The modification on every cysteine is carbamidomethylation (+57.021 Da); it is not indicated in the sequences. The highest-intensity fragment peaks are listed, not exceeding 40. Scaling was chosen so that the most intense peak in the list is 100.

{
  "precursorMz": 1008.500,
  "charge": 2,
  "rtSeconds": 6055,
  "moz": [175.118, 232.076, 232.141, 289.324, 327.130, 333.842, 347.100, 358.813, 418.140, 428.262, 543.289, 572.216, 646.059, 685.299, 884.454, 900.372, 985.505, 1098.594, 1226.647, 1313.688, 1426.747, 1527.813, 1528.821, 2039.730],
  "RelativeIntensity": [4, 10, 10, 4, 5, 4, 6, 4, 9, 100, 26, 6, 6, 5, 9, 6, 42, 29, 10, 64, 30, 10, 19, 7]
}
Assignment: ACADATLSQITNNIDPVGR
Confidence: 0.99
Runners-up: none in contention
Elemental formula: C82H138N26O31S | Share of listed intensity explained: 92% | Bond coverage: 13 of 18 | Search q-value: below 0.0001 | Protein: Guanine nucleotide-binding protein G(I)/G(S)/G(T) subunit beta-1 (Gnb1, P62874) | Measured neutral mass: 2014.985 Da | Order not shown by the fragments: A1-C2, A3-D4, N12-I14, P16-V17
Ion assignments:
mz,ion
175.118,y1
232.076,b2
232.141,y2
347.100,int CAD
418.140,b4
428.262,y4
543.289,y5
572.216,b6-H2O
685.299,b7-H2O
884.454,y8
985.505,y9
1098.594,y10
1226.647,y11
1313.688,y12
1426.747,y13
1527.813,y14
1528.821,y14 isotope

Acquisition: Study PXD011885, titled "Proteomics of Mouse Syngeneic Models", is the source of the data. The sample was taken from Mus musculus. The enzyme used for digestion was trypsin. Run on Q Exactive, fragmented with HCD.